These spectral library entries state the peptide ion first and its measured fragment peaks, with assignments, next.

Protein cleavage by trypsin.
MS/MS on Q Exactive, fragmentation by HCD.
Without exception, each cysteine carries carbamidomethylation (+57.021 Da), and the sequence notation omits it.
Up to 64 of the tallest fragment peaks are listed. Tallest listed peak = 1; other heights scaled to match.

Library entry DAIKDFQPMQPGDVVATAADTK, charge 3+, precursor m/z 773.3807
171.113	0.07 "internal-VA"
173.128	0.08
175.119	0.13
187.071	0.09 "b2"
201.106	0.09 "internal-PM-CO"
201.124	0.08
207.113	0.28
216.097	0.07
228.134	0.18
229.100	0.12 "internal-PM"
235.107	0.09
244.092	0.07
246.127	0.09
248.160	0.13 "y2"
270.108	0.19 "internal-PGD"
341.183	0.11
357.157	0.38 "internal-QPM"
369.177	0.13 "internal-PGDV"
409.705	0.16 "b7++"
458.232	0.20 "b8++"
468.247	0.09 "internal-PGDVV"
505.262	0.08 "y5"
519.256	0.12 "internal-KDFQ"
543.279	0.08 "b5"
572.796	0.36 "y12++"
595.826	0.14
606.307	0.15 "y6"
627.818	0.11 "y13-H2O++"
628.330	0.07
632.349	0.07
635.365	0.19
666.348	0.07
677.346	0.35 "y7"
690.346	0.08 "b6"
746.382	0.17
747.367	0.09
750.871	0.08 "y15++"
763.884	0.07
764.390	0.09
775.363	0.14
776.414	0.29 "y8"
797.405	0.08
799.448	0.10
801.374	0.10 "b7-NH3"
818.404	0.73 "b7"
845.451	0.16
850.468	0.10
875.453	0.10
897.431	0.11
921.502	0.11
928.487	0.07
958.535	0.18
990.504	0.09 "y10"
1046.495	0.18 "b9"
1047.520	0.19
1059.529	0.08
1075.564	0.07
1130.562	0.10
1144.584	1.00 "y12"
1174.552	0.19 "b10"
1190.641	0.31
1201.602	0.07
1255.620	0.10 "y13-NH3"
1272.649	0.08 "y13"
Conf.: 0.99